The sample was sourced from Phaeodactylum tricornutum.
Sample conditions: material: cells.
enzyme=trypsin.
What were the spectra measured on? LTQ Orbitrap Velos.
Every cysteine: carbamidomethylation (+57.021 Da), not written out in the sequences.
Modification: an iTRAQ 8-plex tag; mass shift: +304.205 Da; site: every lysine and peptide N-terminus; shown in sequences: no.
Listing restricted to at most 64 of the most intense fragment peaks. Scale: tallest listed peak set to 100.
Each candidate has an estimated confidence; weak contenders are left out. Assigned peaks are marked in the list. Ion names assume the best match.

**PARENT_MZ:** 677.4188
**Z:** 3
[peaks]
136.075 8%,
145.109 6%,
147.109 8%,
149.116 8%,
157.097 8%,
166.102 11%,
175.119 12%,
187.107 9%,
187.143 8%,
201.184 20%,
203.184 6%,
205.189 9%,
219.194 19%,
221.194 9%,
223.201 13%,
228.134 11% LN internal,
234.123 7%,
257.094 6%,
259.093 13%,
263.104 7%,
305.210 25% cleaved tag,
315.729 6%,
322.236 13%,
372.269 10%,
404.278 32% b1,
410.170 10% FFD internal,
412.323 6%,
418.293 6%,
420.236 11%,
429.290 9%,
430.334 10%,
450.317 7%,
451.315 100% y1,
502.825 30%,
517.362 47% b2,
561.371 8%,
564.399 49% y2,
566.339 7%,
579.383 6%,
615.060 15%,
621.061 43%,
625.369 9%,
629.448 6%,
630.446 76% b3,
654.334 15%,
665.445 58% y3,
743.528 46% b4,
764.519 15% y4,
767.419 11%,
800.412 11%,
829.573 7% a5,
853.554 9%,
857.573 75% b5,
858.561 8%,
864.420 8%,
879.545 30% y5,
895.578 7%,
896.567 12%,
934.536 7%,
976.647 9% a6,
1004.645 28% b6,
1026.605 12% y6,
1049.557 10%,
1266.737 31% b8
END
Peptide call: VLLLNFFDVTLK (prob. 99%)
Molecular formula: C84[13C]14H160N20[15N]2O23; Theoretical neutral mass: 2029.2437 Da; Mass error: -4.5 ppm; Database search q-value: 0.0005; Neutral mass: 2029.235 Da